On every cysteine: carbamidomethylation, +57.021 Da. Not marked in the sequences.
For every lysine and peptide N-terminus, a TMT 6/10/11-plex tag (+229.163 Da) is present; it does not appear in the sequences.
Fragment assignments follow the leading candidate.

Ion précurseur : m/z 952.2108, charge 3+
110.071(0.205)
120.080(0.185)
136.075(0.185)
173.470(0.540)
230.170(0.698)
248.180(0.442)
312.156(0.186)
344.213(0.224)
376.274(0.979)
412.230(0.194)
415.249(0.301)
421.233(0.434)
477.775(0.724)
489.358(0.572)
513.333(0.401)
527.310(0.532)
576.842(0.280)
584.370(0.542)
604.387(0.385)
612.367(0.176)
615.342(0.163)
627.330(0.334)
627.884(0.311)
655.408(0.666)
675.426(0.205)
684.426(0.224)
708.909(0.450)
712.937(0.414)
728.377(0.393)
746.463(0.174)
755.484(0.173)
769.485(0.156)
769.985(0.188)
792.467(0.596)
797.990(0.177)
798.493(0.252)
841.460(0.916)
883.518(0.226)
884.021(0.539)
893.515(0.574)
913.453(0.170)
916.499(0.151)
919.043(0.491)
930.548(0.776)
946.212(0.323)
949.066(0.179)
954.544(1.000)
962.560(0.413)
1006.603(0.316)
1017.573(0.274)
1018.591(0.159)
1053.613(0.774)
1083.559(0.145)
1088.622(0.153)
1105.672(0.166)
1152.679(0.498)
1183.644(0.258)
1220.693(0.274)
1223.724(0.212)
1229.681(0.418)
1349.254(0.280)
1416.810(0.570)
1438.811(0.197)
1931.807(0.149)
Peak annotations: [(376.274, "y1"), (513.333, "y2"), (584.370, "y3"), (655.408, "y4"), (792.467, "y5"), (893.515, "y6"), (1006.603, "y7"), (1105.672, "y8"), (1220.693, "y9"), (1416.810, "y11"), (708.909, "y11(2+)"), (344.213, "b1"), (415.249, "b2"), (627.330, "b4"), (728.377, "b5"), (841.460, "b6"), (954.544, "b7"), (1053.613, "b8"), (1152.679, "b9"), (1223.724, "b10"), (1438.811, "b12"), (946.212, "p-H2O(3+)"), (312.156, "PVD internal"), (110.071, "imm H"), (230.170, "tag ion")]
Top candidate: NAPDTILVVATNPVDVLTHAAHK
How sure: 99%
Also possible: n/a
Formula: C122[13C]8H214N32[15N]2O37 | Calculated mass: 2853.6118 Da | Error: -0.4 ppm | Intensity explained: 50% | Bond coverage: 19 of 22 | Protein's organism: Chaetomium thermophilum

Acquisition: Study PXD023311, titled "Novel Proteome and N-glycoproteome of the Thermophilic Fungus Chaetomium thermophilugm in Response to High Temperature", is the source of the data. The sample analysed here came from Thermochaetoides thermophila. Recorded for this sample: strain: CGMCC 3.17990; material: mycelium; medium: CCM medium; time: 3 days growth; temperature: 30, 50 and 55 °C mixed in one TMT set; fraction: 15. Cleaved with trypsin. Fragmentation by HCD; spectra measured on Q Exactive Plus.